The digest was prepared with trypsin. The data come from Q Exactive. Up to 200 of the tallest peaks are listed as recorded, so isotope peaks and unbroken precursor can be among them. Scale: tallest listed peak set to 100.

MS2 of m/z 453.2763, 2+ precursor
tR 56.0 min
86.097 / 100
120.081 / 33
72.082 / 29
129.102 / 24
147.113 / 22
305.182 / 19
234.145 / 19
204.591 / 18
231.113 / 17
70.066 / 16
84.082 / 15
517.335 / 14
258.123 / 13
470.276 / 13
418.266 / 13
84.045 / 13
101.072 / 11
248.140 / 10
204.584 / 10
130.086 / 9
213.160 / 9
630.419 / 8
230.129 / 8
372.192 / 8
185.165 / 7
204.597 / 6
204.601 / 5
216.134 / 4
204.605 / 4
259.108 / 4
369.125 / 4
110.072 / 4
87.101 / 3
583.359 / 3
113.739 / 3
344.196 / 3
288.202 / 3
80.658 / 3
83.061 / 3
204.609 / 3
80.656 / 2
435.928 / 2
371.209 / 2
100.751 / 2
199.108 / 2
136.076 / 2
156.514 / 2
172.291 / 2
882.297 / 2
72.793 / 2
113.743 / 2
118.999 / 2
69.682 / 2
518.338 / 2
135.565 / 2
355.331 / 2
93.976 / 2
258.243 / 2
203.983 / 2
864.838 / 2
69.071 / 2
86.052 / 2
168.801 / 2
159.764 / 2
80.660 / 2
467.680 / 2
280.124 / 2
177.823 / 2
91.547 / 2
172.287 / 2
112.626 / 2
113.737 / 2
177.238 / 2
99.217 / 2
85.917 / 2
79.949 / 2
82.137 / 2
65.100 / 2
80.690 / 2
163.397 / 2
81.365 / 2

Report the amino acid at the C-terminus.
K (lysine).

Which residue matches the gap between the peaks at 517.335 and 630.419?
The spacing comes out at 113.084. That corresponds to leucine or isoleucine (L/I), residue mass 113.084.

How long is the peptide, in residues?
It contains 8 residues.

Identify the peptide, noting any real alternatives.
QFIVIASK
Assignment confidence: near certain
Alternatives: n/a

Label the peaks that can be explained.
L/I immonium	86.10
F immonium	120.08
V immonium	72.08
y1-18	129.10
y1	147.11
y3	305.18
y2	234.15
K-17 immonium	84.08
y5	517.34
b2-18	258.12
b4-18	470.28
y4	418.27
Q-17 immonium	84.05
a1	101.07
a2	248.14
y1-17	130.09
int IV	213.16
y6	630.42
b3-17	372.19
int IV-28	185.17
y2-18	216.13
b2-17	259.11
L/I immonium+i	87.10
b5-18	583.36
b3-18	371.21
y5+i	518.34

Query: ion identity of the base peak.
The ion observed at m/z 86.097 is L/I immonium. It represents the immonium ion of leucine or isoleucine.

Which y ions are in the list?
y1, y2, y3, y4, y5 and y6.

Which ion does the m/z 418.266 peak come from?
m/z: 418.266 | Ion: y4 | Description: the last 4 residues (IASK), charge 1+